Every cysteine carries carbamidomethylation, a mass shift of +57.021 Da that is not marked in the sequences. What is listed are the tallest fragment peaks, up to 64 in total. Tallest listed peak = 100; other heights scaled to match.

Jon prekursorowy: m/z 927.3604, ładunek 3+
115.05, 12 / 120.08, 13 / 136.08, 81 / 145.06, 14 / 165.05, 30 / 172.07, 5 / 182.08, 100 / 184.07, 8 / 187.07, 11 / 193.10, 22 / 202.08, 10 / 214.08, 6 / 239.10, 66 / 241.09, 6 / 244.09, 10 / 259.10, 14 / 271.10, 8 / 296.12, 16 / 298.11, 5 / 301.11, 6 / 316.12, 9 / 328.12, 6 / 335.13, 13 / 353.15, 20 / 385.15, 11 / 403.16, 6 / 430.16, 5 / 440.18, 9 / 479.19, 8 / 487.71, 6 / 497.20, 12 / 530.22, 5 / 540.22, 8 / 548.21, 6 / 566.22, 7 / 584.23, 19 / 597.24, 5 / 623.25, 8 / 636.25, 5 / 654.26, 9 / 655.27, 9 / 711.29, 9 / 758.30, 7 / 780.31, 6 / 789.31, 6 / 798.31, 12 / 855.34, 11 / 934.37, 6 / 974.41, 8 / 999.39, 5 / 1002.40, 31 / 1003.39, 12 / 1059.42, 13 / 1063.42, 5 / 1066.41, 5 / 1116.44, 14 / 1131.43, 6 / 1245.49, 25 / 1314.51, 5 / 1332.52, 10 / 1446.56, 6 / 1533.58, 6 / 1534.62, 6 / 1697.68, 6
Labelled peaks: y1 (182.08); immonium Y (136.08); y2 (239.10); b13 (1002.40); b16 (1245.49); y4 (353.15); y7 (584.23); y3 (296.12); b4 (259.10); internal GS (145.06); b15 (1116.44); immonium F (120.08); b14 (1059.42); y4-H2O (335.13); b11 (798.31); y6 (497.20); b2 (115.05); b6-H2O (385.15); internal GE (187.07); b12 (855.34); b3 (202.08); internal GGE (244.09); b17 (1332.52); y8 (655.27); y5 (440.18); b5 (316.12); b9 (654.26); b10 (711.29); a13 (974.41); y6-H2O (479.19); b16 2+ (623.25); b7 (540.22); b3-H2O (184.07); b20-H2O 2+ (758.30); y7-H2O (566.22); b20 (1533.58); b19 (1446.56); b6 (403.16); b11-H2O (780.31); b4-H2O (241.09); internal GGGE (301.11); b24 2+ (934.37); b5-H2O (298.11); b8 (597.24); b17-H2O (1314.51); internal GGG (172.07); b26 2+ (1063.42); b14 2+ (530.22); y13-H2O (1066.41); b9-H2O (636.25)
Possible identities:
  GGSGGSHGGGSGFGGESGGSYGGGEEASGSGGGY, near certain
Mods: none; Matched intensity: 85%; Bond coverage: 27 of 33; Protein: Keratin, type I cytoskeletal 9 (KRT9, P35527); Location: 580-613; Measured neutral mass: 2779.059 Da; Peptide ends: one end was not made by the enzyme; Residues the ladder does not order: Y21-G24

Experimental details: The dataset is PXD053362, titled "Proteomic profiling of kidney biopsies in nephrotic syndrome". The sample was sourced from Homo sapiens. Sample conditions: material: laser-microdissected kidney biopsy tissue (FFPE); clinical group: idiopathic nephrotic syndrome. For digestion, trypsin was used. Instrument: Orbitrap Exploris 480, HCD.